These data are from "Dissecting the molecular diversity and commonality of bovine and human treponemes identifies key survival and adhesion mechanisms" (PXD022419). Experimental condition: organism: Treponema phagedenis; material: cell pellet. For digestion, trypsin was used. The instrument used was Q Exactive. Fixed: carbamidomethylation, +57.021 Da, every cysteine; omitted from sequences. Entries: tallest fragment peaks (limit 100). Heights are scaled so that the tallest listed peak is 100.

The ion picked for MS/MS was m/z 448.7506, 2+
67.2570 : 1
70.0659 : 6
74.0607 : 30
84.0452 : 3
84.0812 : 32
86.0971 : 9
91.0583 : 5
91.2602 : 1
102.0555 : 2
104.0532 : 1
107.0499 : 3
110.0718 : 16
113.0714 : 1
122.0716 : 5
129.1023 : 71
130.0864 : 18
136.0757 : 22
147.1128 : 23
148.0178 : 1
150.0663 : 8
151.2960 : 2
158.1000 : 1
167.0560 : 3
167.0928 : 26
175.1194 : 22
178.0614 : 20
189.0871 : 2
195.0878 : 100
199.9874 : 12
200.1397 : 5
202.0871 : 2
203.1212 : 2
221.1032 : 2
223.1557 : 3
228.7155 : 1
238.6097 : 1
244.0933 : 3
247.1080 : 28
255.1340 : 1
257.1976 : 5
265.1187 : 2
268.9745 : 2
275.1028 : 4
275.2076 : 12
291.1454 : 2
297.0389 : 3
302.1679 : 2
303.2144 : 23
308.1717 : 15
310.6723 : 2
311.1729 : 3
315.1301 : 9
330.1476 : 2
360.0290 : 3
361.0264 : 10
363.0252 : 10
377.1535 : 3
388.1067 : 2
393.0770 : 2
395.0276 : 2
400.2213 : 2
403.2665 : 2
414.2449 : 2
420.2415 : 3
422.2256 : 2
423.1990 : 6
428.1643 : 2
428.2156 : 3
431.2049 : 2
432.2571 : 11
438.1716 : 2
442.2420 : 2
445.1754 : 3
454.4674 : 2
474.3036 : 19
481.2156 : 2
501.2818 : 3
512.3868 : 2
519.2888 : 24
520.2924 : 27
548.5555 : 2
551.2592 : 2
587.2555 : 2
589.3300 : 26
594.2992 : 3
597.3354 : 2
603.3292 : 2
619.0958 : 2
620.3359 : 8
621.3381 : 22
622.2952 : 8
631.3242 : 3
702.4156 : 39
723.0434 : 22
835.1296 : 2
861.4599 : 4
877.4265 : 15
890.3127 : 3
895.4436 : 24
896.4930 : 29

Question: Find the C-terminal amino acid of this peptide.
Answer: The residue is lysine (K).

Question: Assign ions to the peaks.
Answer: 147.1128 [y1], 275.2076 [y2], 403.2665 [y4], 474.3036 [y5], 589.3300 [y6], 702.4156 [y7], 420.2415 [y8++], 195.0878 [b2], 308.1717 [b3], 423.1990 [b4], 551.2592 [b6], 622.2952 [b7], 129.1023 [y1-H2O], 130.0864 [y1-NH3], 257.1976 [y2-H2O], 167.0928 [a2], 594.2992 [a7], 896.4930 [parent], 244.0933 [int DAG], 315.1301 [int DAGA], 84.0812 [imm(K-NH3)], 86.0971 [imm(L/I)], 110.0718 [imm(H)]

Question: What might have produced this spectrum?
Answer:
1. GHIDAGAKK	very high

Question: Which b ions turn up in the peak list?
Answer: b2, b3, b4, b6 and b7.

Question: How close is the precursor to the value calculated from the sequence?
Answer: The calculated m/z is 448.7511, so the error is -1.0 ppm.

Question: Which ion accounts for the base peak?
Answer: Ion b2 is the peak at m/z 195.0878: the first 2 residues (GH), charge 1+.